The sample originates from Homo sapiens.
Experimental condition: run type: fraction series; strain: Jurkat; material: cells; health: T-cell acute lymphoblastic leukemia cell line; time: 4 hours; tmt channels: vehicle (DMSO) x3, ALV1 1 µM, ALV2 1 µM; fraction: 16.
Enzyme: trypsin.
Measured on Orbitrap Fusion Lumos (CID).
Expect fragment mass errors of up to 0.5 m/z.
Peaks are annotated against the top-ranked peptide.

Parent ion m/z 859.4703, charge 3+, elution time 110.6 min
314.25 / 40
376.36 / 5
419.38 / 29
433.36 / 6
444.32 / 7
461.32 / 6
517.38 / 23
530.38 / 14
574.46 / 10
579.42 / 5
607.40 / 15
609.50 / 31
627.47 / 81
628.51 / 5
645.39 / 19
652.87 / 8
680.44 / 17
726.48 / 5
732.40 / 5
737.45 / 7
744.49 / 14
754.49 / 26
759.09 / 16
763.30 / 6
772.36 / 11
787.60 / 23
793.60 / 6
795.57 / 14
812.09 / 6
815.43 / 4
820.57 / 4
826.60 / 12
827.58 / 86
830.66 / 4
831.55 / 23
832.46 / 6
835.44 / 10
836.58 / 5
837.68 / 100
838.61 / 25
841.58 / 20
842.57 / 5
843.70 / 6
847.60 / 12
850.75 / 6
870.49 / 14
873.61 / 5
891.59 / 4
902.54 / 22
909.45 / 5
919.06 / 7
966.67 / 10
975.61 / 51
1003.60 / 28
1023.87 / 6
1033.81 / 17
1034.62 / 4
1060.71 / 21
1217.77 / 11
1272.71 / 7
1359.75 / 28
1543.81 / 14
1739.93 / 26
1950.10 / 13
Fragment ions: 376.36 = y1; 433.36 = y2; 530.38 = y3; 627.47 = y4; 314.25 = y4(2+); 837.68 = y6; 419.38 = y6(2+); 1033.81 = y8; 517.38 = y8(2+); 1217.77 = y10; 652.87 = y11(2+); 759.09 = y13(2+); 787.60 = y14(2+); 873.61 = y16(2+); 574.46 = b4; 645.39 = b5; 732.40 = b6; 831.55 = b7; 902.54 = b8; 1003.60 = b9; 1060.71 = b10; 579.42 = b11(2+); 1272.71 = b12; 1359.75 = b13; 680.44 = b13(2+); 1543.81 = b15; 772.36 = b15(2+); 1739.93 = b17; 870.49 = b17(2+); 919.06 = b18(2+); 1950.10 = b19; 975.61 = b19(2+); 820.57 = y6-NH3; 812.09 = b16-H2O(2+); 609.50 = y4-H2O or y10(2+); 966.67 = y18(2+) or b19-H2O(2+); 628.51 = y4+i; 832.46 = b7+i; 838.61 = y6+i; 1034.62 = y8+i
Rank 1: [TMT6plex]-EGGTASVATGPDSPSPVPLPPGK[TMT6plex]
Estimated confidence: very high, 99%
Chemical formula: C108[13C]8H188N26[15N]2O37 | Share of listed intensity explained: 73% | Protein match: Sterile alpha motif domain-containing protein 1 (SAMD1, Q6SPF0) | Position in protein: 413-435 | Taxon: Homo sapiens | Observed mass: 2575.389 Da